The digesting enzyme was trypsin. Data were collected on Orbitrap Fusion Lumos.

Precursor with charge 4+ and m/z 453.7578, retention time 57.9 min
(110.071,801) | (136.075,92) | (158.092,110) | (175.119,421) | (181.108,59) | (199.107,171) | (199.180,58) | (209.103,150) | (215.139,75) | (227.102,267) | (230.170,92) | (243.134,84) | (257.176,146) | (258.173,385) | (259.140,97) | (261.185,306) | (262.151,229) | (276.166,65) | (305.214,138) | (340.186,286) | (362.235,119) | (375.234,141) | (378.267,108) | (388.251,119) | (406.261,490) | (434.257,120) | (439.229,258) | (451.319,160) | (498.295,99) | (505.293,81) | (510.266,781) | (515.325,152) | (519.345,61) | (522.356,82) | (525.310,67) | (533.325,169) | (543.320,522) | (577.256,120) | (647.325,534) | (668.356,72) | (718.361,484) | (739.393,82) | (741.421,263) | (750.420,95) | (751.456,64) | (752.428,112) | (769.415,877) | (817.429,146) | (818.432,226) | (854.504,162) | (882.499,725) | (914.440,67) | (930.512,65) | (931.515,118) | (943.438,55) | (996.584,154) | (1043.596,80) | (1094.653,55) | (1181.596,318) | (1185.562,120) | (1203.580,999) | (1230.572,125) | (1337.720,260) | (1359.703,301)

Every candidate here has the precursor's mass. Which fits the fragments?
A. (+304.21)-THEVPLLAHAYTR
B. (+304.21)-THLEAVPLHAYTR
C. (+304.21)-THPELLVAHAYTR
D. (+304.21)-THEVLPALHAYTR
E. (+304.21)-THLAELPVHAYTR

C
How many b and y ions does each candidate match? 9 for A, 7 for B, 15 for C, 7 for D and 7 for E.

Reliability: 99%
Peak assignments: 769.415 b4, 110.071 imm H, 510.266 y4, 882.499 b5, 647.325 y5, 543.320 b2, 406.261 b1, 718.361 y6, 175.119 y1, 340.186 PEL internal, 227.102 PE internal, 741.421 a4, 439.229 y3, 199.107 PE-28 internal, 854.504 a5, 515.325 a2, 209.103 AH internal, 817.429 y7, 305.214 intact tag, 158.092 y1-17, 378.267 a1, 498.295 b6^2+, 259.140 y2-17, 136.075 imm Y, 243.134 EL internal, 1043.596 y9, 215.139 EL-28 internal, 525.310 b2-18, 276.166 y2, 930.512 y8, 181.108 AH-28 internal, 1094.653 b7